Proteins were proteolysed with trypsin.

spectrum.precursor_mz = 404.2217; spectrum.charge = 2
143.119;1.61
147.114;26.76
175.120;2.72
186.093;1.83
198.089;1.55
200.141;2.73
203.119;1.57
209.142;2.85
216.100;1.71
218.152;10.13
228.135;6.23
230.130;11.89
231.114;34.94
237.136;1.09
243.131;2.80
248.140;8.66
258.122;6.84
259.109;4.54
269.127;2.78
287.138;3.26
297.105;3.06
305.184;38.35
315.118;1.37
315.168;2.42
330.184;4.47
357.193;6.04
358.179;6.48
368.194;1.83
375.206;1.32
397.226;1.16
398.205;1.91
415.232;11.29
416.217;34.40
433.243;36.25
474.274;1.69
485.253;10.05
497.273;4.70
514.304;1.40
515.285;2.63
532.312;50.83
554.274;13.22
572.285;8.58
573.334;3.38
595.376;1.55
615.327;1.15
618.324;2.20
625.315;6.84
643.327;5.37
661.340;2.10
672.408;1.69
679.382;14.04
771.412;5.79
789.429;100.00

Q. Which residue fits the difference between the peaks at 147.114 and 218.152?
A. The spacing comes out at 71.038. That corresponds to alanine (A), residue mass 71.037.

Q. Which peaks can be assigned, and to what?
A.
ion	m/z
y1	147.114
int QS-H2O	198.089
y2-H2O	200.141
int QS	216.100
y2	218.152
int VQ	228.135
a2	248.140
b2-NH3	259.109
int QSA-H2O	269.127
int QSA	287.138
y3	305.184
int VQS	315.168
b3-H2O	357.193
b3-NH3	358.179
b3	375.206
y4-H2O	415.232
y4-NH3	416.217
y4	433.243
b4-H2O	485.253
y5-H2O	514.304
y5-NH3	515.285
y5	532.312
b5-H2O	572.285
b6-H2O	643.327
b6	661.340
y6	679.382

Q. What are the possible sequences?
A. QFVQSAK
Estimated confidence: very high